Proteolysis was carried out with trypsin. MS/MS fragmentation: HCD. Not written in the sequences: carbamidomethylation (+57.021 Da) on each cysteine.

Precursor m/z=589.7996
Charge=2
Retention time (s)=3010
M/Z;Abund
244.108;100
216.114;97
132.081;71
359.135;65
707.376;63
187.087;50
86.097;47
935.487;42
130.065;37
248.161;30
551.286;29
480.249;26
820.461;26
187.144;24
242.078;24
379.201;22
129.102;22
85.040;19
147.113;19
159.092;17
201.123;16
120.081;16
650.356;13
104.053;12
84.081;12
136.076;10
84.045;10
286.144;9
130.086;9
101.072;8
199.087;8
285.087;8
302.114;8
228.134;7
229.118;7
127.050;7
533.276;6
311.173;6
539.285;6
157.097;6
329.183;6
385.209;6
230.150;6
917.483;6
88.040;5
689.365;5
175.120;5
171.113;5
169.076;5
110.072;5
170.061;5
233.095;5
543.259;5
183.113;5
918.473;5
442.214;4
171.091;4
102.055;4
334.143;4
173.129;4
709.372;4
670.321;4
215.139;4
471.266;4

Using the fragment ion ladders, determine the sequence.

The precursor ion at m/z 589.7996 carries charge 2+, so its neutral mass is 1177.585 Da.

y series read C-terminus first; origin at water plus a proton (19.018):
y1 147.113: +128.095 = K
y2 248.161: +101.048 = T
y3 379.201: +131.040 = M
y4 480.249: +101.048 = T
y5 551.286: +71.037 = A
y6 650.356: +99.070 = V
y7 707.376: +57.020 = G
y8 820.461: +113.085 = L/I
y9 935.487: +115.026 = D
From the end of the y ladder to the whole peptide (MH+): 243.10 = tentatively D + K, or D + Q, or E + N, or G + W, order unknown

With a proton (1.007) as the starting point, the b ladder from the N-terminus reads:
b2 244.108: +243.101 = tentatively D + Q, or E + N, or G + W, order unknown
b3 359.135: +115.027 = D

What the steps support is (243.101 Da)DLGVATMTK; they leave the rest open. Any L could be I.

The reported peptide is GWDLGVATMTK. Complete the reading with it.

GW weighs 243.101, for the gap of 243.101.
The whole peptide comes to 1177.580 Da, against 1177.585 measured.

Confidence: firm
Explained peaks: b_2+ at 244.108, a_2+ at 216.114, b_3+ at 359.135, y_7+ at 707.376, imm L/I at 86.097, y_9+ at 935.487, y_2+ at 248.161, y_5+ at 551.286, y_4+ at 480.249, y_8+ at 820.461, y_3+ at 379.201, y_1-H2O+ at 129.102, y_1+ at 147.113, imm W at 159.092, int. DL-CO at 201.123, y_6+ at 650.356, imm M at 104.053, imm K-NH3 at 84.081, y_1-NH3+ at 130.086, int. WD at 302.114, int. GVA at 228.134, int. DL at 229.118, y_5-H2O+ at 533.276, int. GV at 157.097, int. GVAT at 329.183, int. DLGV at 385.209, y_2-H2O+ at 230.150, y_9-H2O+ at 917.483, imm D at 88.040, y_7-H2O+ at 689.365, int. LG at 171.113, int. TM at 233.095, int. TMT at 334.143